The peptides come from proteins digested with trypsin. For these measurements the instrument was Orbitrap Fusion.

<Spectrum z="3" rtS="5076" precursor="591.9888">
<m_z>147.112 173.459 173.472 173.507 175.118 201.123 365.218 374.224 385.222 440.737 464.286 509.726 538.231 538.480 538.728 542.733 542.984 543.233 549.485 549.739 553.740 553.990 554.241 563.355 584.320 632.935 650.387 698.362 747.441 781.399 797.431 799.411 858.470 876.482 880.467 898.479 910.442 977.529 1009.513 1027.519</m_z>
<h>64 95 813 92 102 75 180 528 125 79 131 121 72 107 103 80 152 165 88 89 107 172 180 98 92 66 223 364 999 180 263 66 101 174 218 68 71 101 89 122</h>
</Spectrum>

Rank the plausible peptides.
VSFHLNVTEPSVVFAK
Match confidence: 99%

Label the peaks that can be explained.
747.44 y7, 374.22 y7²⁺, 698.36 b6, 797.43 b7, 650.39 y6, 880.47 b8-H2O, 365.22 y3, 876.48 y8, 464.29 y4, 1027.52 b9, 977.53 y9, 858.47 y8-H2O, 563.36 y5, 584.32 b5, 1009.51 b9-H2O, 440.74 b8-H2O²⁺, 201.12 y2-NH3, 898.48 b8, 147.11 y1

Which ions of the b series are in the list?
b5, b6, b7, b8 and b9.